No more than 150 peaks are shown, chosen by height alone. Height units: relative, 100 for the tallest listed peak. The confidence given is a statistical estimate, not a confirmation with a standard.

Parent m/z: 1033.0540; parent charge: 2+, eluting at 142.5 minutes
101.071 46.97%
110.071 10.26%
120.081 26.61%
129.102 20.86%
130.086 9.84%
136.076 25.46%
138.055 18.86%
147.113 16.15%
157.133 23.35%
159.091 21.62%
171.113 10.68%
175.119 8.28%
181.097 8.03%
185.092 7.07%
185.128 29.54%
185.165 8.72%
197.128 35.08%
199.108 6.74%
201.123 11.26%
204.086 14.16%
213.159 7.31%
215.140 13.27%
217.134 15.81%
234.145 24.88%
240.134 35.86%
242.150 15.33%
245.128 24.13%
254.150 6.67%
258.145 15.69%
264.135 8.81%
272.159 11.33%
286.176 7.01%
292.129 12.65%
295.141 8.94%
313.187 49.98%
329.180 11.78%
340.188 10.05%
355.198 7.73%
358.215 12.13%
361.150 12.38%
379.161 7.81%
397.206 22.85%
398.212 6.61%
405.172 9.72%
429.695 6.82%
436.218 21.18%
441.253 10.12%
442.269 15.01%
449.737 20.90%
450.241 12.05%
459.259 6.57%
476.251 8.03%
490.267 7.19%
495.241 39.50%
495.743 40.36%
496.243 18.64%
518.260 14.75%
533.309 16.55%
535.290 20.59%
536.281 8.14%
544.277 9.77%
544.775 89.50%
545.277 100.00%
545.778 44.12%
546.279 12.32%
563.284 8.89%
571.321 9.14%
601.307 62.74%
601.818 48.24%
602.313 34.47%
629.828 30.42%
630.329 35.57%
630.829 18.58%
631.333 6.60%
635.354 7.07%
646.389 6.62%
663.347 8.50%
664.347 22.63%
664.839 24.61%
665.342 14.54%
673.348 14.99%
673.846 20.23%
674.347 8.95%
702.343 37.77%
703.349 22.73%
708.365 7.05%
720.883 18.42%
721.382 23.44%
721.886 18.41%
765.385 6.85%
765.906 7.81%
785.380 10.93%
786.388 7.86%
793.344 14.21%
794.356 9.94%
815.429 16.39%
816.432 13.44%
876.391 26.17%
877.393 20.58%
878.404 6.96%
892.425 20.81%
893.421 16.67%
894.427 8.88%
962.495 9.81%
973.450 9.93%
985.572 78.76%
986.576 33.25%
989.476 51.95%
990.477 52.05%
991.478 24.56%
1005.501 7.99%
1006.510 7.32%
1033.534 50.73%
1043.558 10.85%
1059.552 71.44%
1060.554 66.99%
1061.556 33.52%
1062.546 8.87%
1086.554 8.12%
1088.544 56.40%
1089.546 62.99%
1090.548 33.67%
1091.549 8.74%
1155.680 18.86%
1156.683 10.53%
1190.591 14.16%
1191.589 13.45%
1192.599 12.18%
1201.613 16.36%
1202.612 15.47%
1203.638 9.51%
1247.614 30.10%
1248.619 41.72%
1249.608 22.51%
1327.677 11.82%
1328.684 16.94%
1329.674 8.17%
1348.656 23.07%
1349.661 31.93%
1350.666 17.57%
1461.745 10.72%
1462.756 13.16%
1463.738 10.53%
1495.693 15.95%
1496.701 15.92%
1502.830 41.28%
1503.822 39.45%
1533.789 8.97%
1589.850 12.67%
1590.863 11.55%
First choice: ALQYSPSYGIPELLSWLK, probability 0.90
Formula: C99H149N21O27 | Matched intensity: 25% | From protein: Kynurenine/alpha-aminoadipate aminotransferase, mitochondrial (Aadat, Q9WVM8) | Protein positions: 71-88 | Species: Mus musculus | Residues whose order the peaks leave open: A1-L2, P6-Y8, G9-I10, P11-L13, S15-L17
Peak annotations: 147.113 is y1, 533.309 is y4, 646.389 is y5, 985.572 is y8, 1155.680 is y10, 1502.830 is y13, 1589.850 is y14, 185.128 is b2, 313.187 is b3, 476.251 is b4, 563.284 is b5, 129.102 is y1-H2O, 130.086 is y1-NH3, 545.277 is b5-H2O, 892.425 is b8-H2O, 157.133 is a2, 535.290 is a5, 340.188 is internal-IPE, 361.150 is internal-QYS-H2O, 379.161 is internal-QYS, 397.206 is internal-GIPE, 518.260 is internal-PSYGI, 101.071 is immonium Q, 136.076 is immonium Y, 159.091 is immonium W, 398.212 is internal-GIPE iso1, 546.279 is b5-H2O iso1, 893.421 is b8-H2O iso1, 894.427 is b8-H2O iso2, 986.576 is y8 iso1, 1156.683 is y10 iso1, 1503.822 is y13 iso1, 1590.863 is y14 iso1

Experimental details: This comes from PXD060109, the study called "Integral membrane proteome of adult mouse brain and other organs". This one is from Mus musculus. The sample: genotype: wild type; material: kidney; extract: integral membrane fraction (carbonate-extracted); time: adult. Enzyme used for proteolysis: trypsin.